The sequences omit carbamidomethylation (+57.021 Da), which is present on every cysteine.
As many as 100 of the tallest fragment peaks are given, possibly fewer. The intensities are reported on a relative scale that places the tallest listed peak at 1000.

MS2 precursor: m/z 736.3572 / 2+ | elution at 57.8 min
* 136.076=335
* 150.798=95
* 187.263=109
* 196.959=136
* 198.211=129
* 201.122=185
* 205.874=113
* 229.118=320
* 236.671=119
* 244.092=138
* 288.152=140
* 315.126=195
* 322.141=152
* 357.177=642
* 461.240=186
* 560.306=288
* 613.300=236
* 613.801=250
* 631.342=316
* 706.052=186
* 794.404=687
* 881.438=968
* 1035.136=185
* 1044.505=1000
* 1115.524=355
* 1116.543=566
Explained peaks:
136.08	imm. Y
201.12	a2
229.12	b2
244.09	int(DQ)
322.14	int(AYS)
357.18	b3
461.24	y4
560.31	y5
613.30	y11-H2O^2
613.80	y11-H2O^2 13C
631.34	y6
794.40	y7
881.44	y8
1044.51	y9
Proposed sequence: LDQAYSYAVENAK - confident
Calculated mass: 1470.6991 Da; Precursor error: +0.5 ppm; Backbone bonds with an ion: 8 of 12; Source protein: Tryptophan--tRNA ligase, cytoplasmic (WARS1, P23381); Position in protein: 208-220; Neutral mass: 1470.700 Da; Order not shown by the fragments: L1-D2, E10-K13

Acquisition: The sample was prepared from Homo sapiens. Fragmentation used: HCD.